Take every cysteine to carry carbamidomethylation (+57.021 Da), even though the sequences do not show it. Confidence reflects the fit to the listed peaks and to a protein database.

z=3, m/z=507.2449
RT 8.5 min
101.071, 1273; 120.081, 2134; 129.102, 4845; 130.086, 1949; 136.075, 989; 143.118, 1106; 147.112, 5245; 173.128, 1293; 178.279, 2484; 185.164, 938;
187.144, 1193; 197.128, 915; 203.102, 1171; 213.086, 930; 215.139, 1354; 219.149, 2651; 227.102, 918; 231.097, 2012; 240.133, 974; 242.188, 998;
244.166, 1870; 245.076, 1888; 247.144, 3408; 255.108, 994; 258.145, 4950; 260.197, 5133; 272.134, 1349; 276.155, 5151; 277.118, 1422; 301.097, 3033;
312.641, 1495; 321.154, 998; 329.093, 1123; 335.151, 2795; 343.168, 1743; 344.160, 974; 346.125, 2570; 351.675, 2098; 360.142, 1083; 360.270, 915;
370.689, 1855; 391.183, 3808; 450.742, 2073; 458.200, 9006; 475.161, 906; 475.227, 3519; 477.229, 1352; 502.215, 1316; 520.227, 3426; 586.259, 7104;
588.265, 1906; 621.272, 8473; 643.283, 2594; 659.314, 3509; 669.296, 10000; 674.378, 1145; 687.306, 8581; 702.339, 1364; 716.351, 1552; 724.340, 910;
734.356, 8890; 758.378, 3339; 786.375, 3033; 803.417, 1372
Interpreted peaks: [(147.112, "y1+ +K"), (276.155, "y2+ +E"), (391.183, "y3+ +D"), (520.227, "y4+ +E"), (621.272, "y5+ +T"), (734.356, "y6+ +L"), (272.134, "b2+ +DR"), (458.200, "b4+ +AD"), (586.259, "b5+ +Q"), (687.306, "b6+ +T"), (344.160, "b6++"), (786.375, "b7+ +V"), (129.102, "y1-H2O+"), (130.086, "y1-NH3+"), (258.145, "y2-H2O+"), (502.215, "y4-H2O+"), (716.351, "y6-H2O+"), (255.108, "b2-NH3+"), (669.296, "b6-H2O+"), (335.151, "b6-H2O++"), (659.314, "a6+"), (758.378, "a7+"), (187.144, "internal LT-CO"), (197.128, "internal LT-H2O"), (203.102, "internal TE-CO"), (213.086, "internal TE-H2O"), (215.139, "internal LT"), (231.097, "internal TE"), (245.076, "internal ED"), (346.125, "internal TED"), (101.071, "Imm-Q")]
Rank 1: DRADQTVLTEDEK - 0.99
Modifications: none
Calculated mass: 1518.7162 Da
Precursor mass error: -2.2 ppm
Bond coverage: 10 of 12
Neutral mass: 1518.713 Da
Stretches of unproven order: D1-R2, A3-D4

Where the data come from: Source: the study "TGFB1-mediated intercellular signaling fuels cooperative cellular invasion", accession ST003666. Sample from Homo sapiens. Experimental condition: material: conditioned medium; strain: follower subpopulation. The enzyme used for digestion was trypsin. The instrument was Thermo Orbitrap Fusion Lumos Tribrid, and the fragmentation method was HCD.